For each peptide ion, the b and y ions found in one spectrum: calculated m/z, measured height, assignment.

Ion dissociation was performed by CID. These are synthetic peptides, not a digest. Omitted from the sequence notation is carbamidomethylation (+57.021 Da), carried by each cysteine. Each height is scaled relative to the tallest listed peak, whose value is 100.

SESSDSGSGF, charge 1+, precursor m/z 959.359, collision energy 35
1. (304.114, 3.0) "b3"
2. (310.140, 3.0) "y3"
3. (367.161, 3.0) "y4"
4. (391.146, 2.0) "b4"
5. (454.193, 37.0) "y5"
6. (506.173, 12.0) "b5"
7. (569.220, 29.0) "y6"
8. (593.205, 35.0) "b6"
9. (650.226, 30.0) "b7"
10. (656.252, 35.0) "y7"
11. (737.258, 96.0) "b8"
12. (743.284, 100.0) "y8"
13. (794.280, 69.0) "b9"

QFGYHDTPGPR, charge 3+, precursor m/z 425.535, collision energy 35
1. (213.627, 85.7) "y4^2"
2. (272.172, 14.3) "y2"
3. (329.193, 28.6) "y3"
4. (390.193, 14.3) "y7^2"
5. (426.246, 28.6) "y4"
6. (500.236, 100.0) "y9^2"
7. (527.294, 14.3) "y5"
8. (573.770, 14.3) "y10^2"

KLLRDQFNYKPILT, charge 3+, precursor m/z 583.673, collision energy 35
1. (233.150, 6.0) "y2"
2. (242.186, 2.0) "b2"
3. (256.189, 3.0) "b4^2"
4. (313.703, 10.0) "b5^2"
5. (355.270, 5.0) "b3"
6. (367.726, 1.0) "y6^2"
7. (377.732, 4.0) "b6^2"
8. (424.747, 3.0) "y7^2"
9. (443.286, 7.0) "y4"
10. (451.266, 8.0) "b7^2"
11. (498.282, 7.0) "y8^2"
12. (508.288, 9.0) "b8^2"
13. (511.371, 5.0) "b4"
14. (562.311, 22.0) "y9^2"
15. (571.381, 28.0) "y5"
16. (589.819, 4.0) "b9^2"
17. (619.824, 1.0) "y10^2"
18. (626.398, 13.0) "b5"
19. (653.867, 10.0) "b10^2"
20. (697.875, 8.0) "y11^2"
21. (702.393, 11.0) "b11^2"
22. (734.445, 10.0) "y6"
23. (754.457, 33.0) "b6"
24. (758.935, 48.0) "b12^2"
25. (810.959, 70.0) "y13^2"
26. (815.477, 100.0) "b13^2"
27. (848.488, 3.0) "y7"
28. (901.525, 4.0) "b7"
29. (995.556, 4.0) "y8"
30. (1123.615, 3.0) "y9"
31. (1178.632, 4.0) "b9"

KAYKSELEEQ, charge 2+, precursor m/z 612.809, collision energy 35
1. (200.139, 1.2) "b2"
2. (276.119, 11.2) "y2"
3. (363.203, 6.2) "b3"
4. (405.162, 2.5) "y3"
5. (410.732, 3.8) "b7^2"
6. (431.711, 2.5) "y7^2"
7. (475.253, 11.2) "b8^2"
8. (491.298, 17.5) "b4"
9. (513.243, 5.0) "y8^2"
10. (518.246, 12.5) "y4"
11. (539.774, 50.0) "b9^2"
12. (548.761, 17.5) "y9^2"
13. (578.330, 17.5) "b5"
14. (647.288, 3.8) "y5"
15. (707.372, 12.5) "b6"
16. (734.320, 8.8) "y6"
17. (820.456, 28.8) "b7"
18. (862.415, 10.0) "y7"
19. (949.499, 62.5) "b8"
20. (1025.479, 18.8) "y8"
21. (1078.542, 100.0) "b9"
22. (1096.516, 33.7) "y9"

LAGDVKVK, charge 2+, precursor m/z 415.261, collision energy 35
1. (147.113, 4.0) "y1"
2. (185.128, 30.0) "b2"
3. (242.150, 2.0) "b3"
4. (246.181, 2.0) "y2"
5. (323.200, 16.0) "y6^2"
6. (357.177, 8.0) "b4"
7. (358.719, 24.0) "y7^2"
8. (374.276, 4.0) "y3"
9. (456.245, 3.0) "b5"
10. (473.345, 13.0) "y4"
11. (584.340, 3.0) "b6"
12. (588.372, 3.0) "y5"
13. (645.393, 100.0) "y6"
14. (683.409, 7.0) "b7"
15. (716.430, 23.0) "y7"

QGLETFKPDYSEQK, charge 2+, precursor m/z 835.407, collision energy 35
1. (621.804, 18.2) "y10^2"
2. (654.309, 63.6) "y5"
3. (771.378, 9.1) "y13^2"
4. (804.425, 18.2) "b7"
5. (866.389, 100.0) "y7"
6. (994.484, 27.3) "y8"
7. (1016.505, 18.2) "b9"
8. (1141.552, 18.2) "y9"
9. (1242.600, 18.2) "y10"

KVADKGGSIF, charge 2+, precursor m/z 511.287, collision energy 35
1. (166.086, 7.1) "y1"
2. (228.171, 8.6) "b2"
3. (279.170, 4.3) "y2"
4. (299.208, 7.1) "b3"
5. (328.690, 1.4) "b7^2"
6. (397.706, 12.9) "y8^2"
7. (414.235, 15.7) "b4"
8. (423.224, 2.9) "y4"
9. (428.748, 42.8) "b9^2"
10. (447.240, 2.9) "y9^2"
11. (480.245, 11.4) "y5"
12. (542.330, 10.0) "b5"
13. (599.351, 2.9) "b6"
14. (608.340, 14.3) "y6"
15. (656.373, 5.7) "b7"
16. (723.367, 11.4) "y7"
17. (743.405, 7.1) "b8"
18. (794.404, 100.0) "y8"
19. (856.489, 12.9) "b9"
20. (893.473, 75.7) "y9"